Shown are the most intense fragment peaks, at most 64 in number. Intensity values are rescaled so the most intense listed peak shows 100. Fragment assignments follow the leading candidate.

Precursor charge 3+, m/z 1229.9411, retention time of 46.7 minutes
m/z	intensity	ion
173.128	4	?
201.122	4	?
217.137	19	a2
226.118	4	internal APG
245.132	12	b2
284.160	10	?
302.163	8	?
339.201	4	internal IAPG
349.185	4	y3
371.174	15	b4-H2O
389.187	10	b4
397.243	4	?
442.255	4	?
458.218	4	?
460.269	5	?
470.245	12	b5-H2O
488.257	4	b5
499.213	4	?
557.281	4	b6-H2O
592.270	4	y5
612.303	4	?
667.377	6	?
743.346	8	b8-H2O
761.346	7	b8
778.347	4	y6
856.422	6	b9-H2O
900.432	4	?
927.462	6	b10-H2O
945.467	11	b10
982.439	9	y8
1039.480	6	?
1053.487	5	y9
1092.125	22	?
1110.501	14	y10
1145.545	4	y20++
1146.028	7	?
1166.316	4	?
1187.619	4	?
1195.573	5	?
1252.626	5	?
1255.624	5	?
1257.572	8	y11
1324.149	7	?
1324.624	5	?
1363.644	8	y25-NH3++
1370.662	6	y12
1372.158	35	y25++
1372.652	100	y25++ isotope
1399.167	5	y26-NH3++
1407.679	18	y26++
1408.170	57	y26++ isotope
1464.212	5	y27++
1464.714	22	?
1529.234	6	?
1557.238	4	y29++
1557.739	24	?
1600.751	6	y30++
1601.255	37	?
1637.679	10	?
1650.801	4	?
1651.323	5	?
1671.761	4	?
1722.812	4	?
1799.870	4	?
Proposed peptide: MLGSVSGEIAPGSLVNVYDKNGELFGAGFWNESSR, 0.90
Modifications: none | Molecular formula: C163H247N43O53S | Monoisotopic mass: 3686.7675 Da | Share of listed intensity explained: 63% | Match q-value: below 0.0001 | Source protein: PUA domain containing protein (Amuc_1818, B2UN25) | Residues: 66-100 | Protein's organism: Akkermansia muciniphila | Observed mass: 3686.801 Da

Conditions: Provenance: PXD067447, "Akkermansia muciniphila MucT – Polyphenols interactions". Sample source (organism): Akkermansia muciniphila ATCC BAA-835. Conditions of this sample: strain: MucT (ATCC BAA-835); material: cells; medium: basal medium; treatment: vehicle control; time: 21 h. Digestion: trypsin. Instrument: Orbitrap Exploris 480, HCD.